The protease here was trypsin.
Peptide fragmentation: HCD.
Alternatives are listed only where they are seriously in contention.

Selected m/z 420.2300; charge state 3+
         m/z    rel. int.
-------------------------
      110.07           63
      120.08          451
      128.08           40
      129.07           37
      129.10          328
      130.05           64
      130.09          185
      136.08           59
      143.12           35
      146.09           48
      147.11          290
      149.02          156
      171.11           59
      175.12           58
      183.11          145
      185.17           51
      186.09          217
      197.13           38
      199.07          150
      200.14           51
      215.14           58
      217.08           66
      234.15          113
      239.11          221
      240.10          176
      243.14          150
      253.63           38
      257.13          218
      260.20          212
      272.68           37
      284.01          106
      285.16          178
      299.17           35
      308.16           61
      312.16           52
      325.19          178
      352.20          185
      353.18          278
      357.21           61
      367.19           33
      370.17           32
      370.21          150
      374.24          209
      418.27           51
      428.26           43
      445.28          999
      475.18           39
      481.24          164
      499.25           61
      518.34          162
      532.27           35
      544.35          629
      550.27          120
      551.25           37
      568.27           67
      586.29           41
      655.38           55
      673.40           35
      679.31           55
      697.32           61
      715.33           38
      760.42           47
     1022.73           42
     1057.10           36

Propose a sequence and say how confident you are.
QQIESEVANLK, probability 0.99

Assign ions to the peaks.
147.11 (y1), 260.20 (y2), 374.24 (y3), 445.28 (y4), 544.35 (y5), 272.68 (y5(2+)), 673.40 (y6), 760.42 (y7), 257.13 (b2), 370.21 (b3), 499.25 (b4), 586.29 (b5), 715.33 (b6), 129.10 (y1-H2O), 130.09 (y1-NH3), 357.21 (y3-NH3), 428.26 (y4-NH3), 655.38 (y6-H2O), 239.11 (b2-H2O), 240.10 (b2-NH3), 352.20 (b3-H2O), 353.18 (b3-NH3), 481.24 (b4-H2O), 568.27 (b5-H2O), 697.32 (b6-H2O), 143.12 (internal VA-CO), 171.11 (internal VA), 186.09 (internal AN), 199.07 (internal ES-H2O), 215.14 (internal IE-CO), 217.08 (internal ES), 243.14 (internal IE), 285.16 (internal VAN), 299.17 (internal ANL)

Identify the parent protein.
COP9 signalosome complex subunit 7a (COPS7A, Q9UBW8), residues 207 to 217.